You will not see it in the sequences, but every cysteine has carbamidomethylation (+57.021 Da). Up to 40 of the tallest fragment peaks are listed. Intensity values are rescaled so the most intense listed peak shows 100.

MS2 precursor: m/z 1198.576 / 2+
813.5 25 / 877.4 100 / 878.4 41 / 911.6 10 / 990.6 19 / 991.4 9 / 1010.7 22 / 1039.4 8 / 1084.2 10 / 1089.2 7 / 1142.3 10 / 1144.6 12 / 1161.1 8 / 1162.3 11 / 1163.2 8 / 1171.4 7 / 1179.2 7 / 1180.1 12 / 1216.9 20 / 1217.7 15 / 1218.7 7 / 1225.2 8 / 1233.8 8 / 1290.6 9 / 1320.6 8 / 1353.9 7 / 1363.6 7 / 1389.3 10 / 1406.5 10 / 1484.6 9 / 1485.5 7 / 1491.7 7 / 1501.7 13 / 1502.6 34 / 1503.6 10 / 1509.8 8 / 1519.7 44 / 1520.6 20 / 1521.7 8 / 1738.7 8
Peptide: NDFPLANDFGSEVIPGATSLGM(ox)K (90%)
PTMs: oxidation on M22 | Formula: C105H162N26O36S | Bonds covered: 6 of 22 | Source protein: Glucose-1-phosphate adenylyltransferase (KP509_04G056800, A0A8T2UX83) | Location: 322-344
What each peak is: 877.4 is y9; 878.4 is y9 iso1; 990.6 is y10; 991.4 is y10 iso1; 1010.7 is y20++; 1084.2 is y21++; 1290.6 is b12-NH3; 1406.5 is b13; 1501.7 is b14-H2O; 1502.6 is b14-NH3; 1503.6 is b14-NH3 iso1; 1509.8 is y15; 1519.7 is b14; 1520.6 is b14 iso1; 1738.7 is y17

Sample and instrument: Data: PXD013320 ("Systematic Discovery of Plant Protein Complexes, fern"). The biological material was derived from Ceratopteris richardii. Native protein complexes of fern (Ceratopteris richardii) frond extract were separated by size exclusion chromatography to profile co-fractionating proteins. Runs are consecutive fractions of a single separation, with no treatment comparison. Conditions of this sample: run type: fraction series; material: frond extract; extract: native extract, size exclusion chromatography. The protease here was trypsin. Instrument used: Orbitrap Fusion. Fragments were measured at unit resolution, so match them within 0.5 m/z.